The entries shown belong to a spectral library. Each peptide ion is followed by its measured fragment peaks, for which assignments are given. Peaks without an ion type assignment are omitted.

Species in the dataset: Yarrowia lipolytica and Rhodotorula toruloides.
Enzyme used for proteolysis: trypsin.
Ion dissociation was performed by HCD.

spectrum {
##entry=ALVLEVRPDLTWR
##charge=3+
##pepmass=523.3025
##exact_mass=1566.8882
    m/z (Th)    Intensity        label
--------------------------------------
      692.39          100        y11++
      642.86           81        y10++
      586.31           33         y9++
      157.13           26           a2
      185.13           18           b2
      284.20            6           b3
      185.16            5   int. LV-CO
      575.33            4           y4
      787.41            4           y6
      748.93            4        y12++
      213.16            3      int. LV
      577.31            2     y9-H2O++
      472.26            2         y7++
      175.12            2           y1
}
Confidence: 99%

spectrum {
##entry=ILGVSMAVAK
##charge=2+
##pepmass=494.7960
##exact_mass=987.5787
    m/z (Th)    Intensity        label
--------------------------------------
      762.42          100           y8
      199.18           48           a2
      875.50           22           y9
      227.17           19           b2
      606.33           16           y6
      284.20            7           b3
      705.39            5           y7
      438.25            3         y9++
      218.15            2           y2
      519.30            2           y5
      317.22            2           y3
      388.25            2           y4
      129.10            2       y1-H2O
      147.11            1           y1
      290.12            1     int. SMA
      389.18            1    int. VSMA
}
Confidence: 99%

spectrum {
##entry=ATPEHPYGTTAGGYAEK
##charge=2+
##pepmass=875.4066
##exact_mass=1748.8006
    m/z (Th)    Intensity        label
--------------------------------------
     1214.57          100          y12
      789.36           68        y15++
      866.40           43   prec-H2O++
      676.32           18        y13++
      364.16           16     int. PEH
      518.23           14       b5-H2O
      536.25           14           b5
      110.07           13   immonium H
      954.45           13          y10
      667.31           12    y13-H2O++
     1117.52           10          y11
      508.25            9           a5
      624.30            8           y6
     1351.63            8          y13
      227.10            7      int. PE
      136.07            6   immonium Y
      796.38            6           y8
      258.14            6       y2-H2O
      147.11            6           y1
      276.15            5           y2
     1577.72            5          y15
      839.89            5        y16++
      347.19            5           y3
      780.36            5    y15-H2O++
     1196.55            5      y12-H2O
      607.79            4        y12++
     1474.64            4          b15
     1240.56            4          b13
      567.28            4           y5
      129.10            4       y1-H2O
     1403.62            3          b14
      145.10            3           a2
      173.09            3           b2
      695.33            3           y7
     1603.72            3          b16
      346.15            3 int. PEH-H2O
      510.26            3           y4
      235.12            2      int. HP
     1333.63            2      y13-H2O
     1183.53            2          b12
      267.11            2      int. EH
      199.11            2      int. TP
      130.09            2       y1-NH3
     1480.68            2          y14
      252.13            2       b3-H2O
      936.43            2       b9-H2O
      209.09            2  int. PE-H2O
      399.18            2           b4
      201.09            2      int. AE
}
Confidence: 99%

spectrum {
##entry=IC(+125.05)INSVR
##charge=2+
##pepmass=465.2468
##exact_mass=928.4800
    m/z (Th)    Intensity        label
--------------------------------------
      816.40          100           y6
      588.35           82           y5
      314.15           33           a2
      475.26           32           y4
      342.15           20           b2
      175.12            7           y1
      408.71            6         y6++
      361.22            4           y3
      571.32            3       y5-NH3
      458.24            3       y4-NH3
      228.13            2      int. IN
      274.19            2           y2
}
Confidence: 99%

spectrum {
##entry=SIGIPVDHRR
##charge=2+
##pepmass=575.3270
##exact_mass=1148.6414
    m/z (Th)    Intensity        label
--------------------------------------
      566.32          100   prec-H2O++
      468.28           26           b5
      173.13           23           a2
      258.14           23           b3
      779.42           22           y6
      201.12           20           b2
      175.12           15           y1
      390.22           10         y6++
      312.15           10     int. PVD
      761.41            8       y6-H2O
      343.23            7           a4
      682.38            7           b7
      762.40            7       y6-NH3
      371.23            6           b4
      583.31            5           y4
      381.21            5     y6-H2O++
      565.30            3       y4-H2O
      451.25            3       y3-NH3
      183.11            2       b2-H2O
      110.07            2   immonium H
}
Confidence: 99%